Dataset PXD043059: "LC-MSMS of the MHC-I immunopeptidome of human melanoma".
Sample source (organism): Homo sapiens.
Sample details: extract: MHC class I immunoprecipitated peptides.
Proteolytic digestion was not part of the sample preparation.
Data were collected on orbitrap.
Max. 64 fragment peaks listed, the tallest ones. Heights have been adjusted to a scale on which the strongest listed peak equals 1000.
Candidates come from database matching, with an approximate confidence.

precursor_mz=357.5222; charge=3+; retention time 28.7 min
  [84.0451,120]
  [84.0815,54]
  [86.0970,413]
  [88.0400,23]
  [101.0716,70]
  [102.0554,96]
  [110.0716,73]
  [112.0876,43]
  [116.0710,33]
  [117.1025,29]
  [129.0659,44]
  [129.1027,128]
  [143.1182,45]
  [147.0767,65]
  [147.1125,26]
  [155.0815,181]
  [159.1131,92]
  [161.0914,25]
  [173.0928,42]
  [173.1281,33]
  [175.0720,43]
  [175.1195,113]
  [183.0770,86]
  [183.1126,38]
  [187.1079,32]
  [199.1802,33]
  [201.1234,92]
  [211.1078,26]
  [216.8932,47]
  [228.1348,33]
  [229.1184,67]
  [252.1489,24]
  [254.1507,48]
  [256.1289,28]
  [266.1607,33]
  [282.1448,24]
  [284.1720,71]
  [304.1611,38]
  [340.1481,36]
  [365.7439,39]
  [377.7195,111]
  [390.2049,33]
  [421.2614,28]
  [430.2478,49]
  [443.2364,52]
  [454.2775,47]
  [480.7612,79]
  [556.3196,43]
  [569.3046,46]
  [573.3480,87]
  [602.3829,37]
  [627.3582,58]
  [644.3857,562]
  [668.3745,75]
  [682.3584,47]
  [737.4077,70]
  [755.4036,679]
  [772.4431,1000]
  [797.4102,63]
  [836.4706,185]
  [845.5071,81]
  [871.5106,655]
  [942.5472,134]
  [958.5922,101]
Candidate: SSVEVDAVHK
Probability: 90%
Mods: none; Theoretical neutral mass: 1069.5404 Da; Mass error: +4.1 ppm; Matched intensity: 15%; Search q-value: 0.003; Protein: Adhesion G-protein coupled receptor G1 (ADGRG1, Q9Y653); Species: Homo sapiens; Residues the ladder does not order: A7-V8
Peak annotations:
- y1-18, 129.1027
- E-18 immonium, 84.0451
- E immonium, 102.0554
- y6, 668.3745
- H immonium, 110.0716
- y2, 284.1720
- a2, 147.0767
- y7, 797.4102
- K-17 immonium, 84.0815
- y4, 454.2775
- y5, 569.3046
- b2, 175.0720
- y7-18^2+, 390.2049
- y2-18, 266.1607
- b3-18, 256.1289
- y1, 147.1125
- D immonium, 88.0400